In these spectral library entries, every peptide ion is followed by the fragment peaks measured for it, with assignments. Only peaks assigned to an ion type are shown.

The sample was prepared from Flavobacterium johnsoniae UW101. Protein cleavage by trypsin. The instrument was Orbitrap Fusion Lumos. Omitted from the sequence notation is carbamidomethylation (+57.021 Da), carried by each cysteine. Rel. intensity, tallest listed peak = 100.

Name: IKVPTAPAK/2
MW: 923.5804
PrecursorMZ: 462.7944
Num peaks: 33
129.101 100 y1-18
130.085 3 y1-17
147.112 9 y1
169.096 3 int AP
169.133 1 int VP-28
197.127 1 int VP
218.149 3 y2
225.158 2 b2-17
228.170 2 int KV
240.133 2 int APA
242.185 30 b2
252.133 4 int PTA-18
270.143 5 int PTA
292.672 6 y6^2
297.191 5 y3-18
298.174 2 y3-17
315.201 62 y3
323.243 7 b3-18
324.227 2 b3-17
341.253 27 b3
367.195 2 int PTAP
368.227 2 y4-18
369.211 4 y4-17
386.238 15 y4
406.253 3 y8^2
438.233 3 int PTAPA
469.274 2 y5-18
487.284 5 y5
566.326 6 y6-18
584.337 97 y6
665.394 5 y7-18
683.404 47 y7
811.497 5 y8
Estimated probability: 0.99

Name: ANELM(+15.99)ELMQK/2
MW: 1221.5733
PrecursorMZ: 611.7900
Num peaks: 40
129.101 18 y1-18
130.085 17 y1-17
147.112 26 y1
158.091 11 a2
169.060 54 b2-17
186.086 100 b2
215.138 10 int EL-28
216.097 9 int NE-28
226.081 8 int NE-18
243.133 7 int EL
244.092 22 int NE
257.160 26 y2-18
258.144 40 y2-17
259.074 5 int M(+15.99)E-18
260.105 18 int MQ
275.170 40 y2
277.084 27 int M(+15.99)E
298.102 47 b3-17
315.129 57 b3
357.176 11 int NEL
372.157 21 int ELM(+15.99)-18
373.189 7 int LMQ
390.168 40 int ELM(+15.99)
406.210 54 y3
411.186 12 b4-17
428.212 7 b4
502.267 7 y4-17
503.254 8 int LM(+15.99)EL
519.295 38 y4
521.209 9 int M(+15.99)ELM
630.327 12 y5-18
648.337 49 y5
731.373 49 y6-64
778.348 5 y6-17
795.372 70 y6
844.457 37 y7-64
908.455 50 y7
973.500 21 y8-64
1019.485 5 y8-18
1037.497 32 y8
Estimated probability: 0.99

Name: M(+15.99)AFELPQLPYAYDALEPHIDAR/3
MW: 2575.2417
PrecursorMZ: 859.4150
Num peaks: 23
175.118 17 y1
191.083 32 a2
198.123 12 int PQ-28
219.079 32 b2
226.117 74 int PQ
233.127 40 int PY-28
246.155 62 y2
261.122 31 int PY
277.116 25 int FE
302.147 13 b3-64
332.159 36 int PYA
339.201 37 int LPQ
350.134 13 int AYD
366.146 39 b3
495.188 27 b4
708.375 100 y6
837.420 16 y7
1021.537 53 y9
1136.557 16 y10
1299.625 28 y11
1370.657 19 y12
1533.714 19 y13
1630.772 73 y14
Estimated probability: 0.99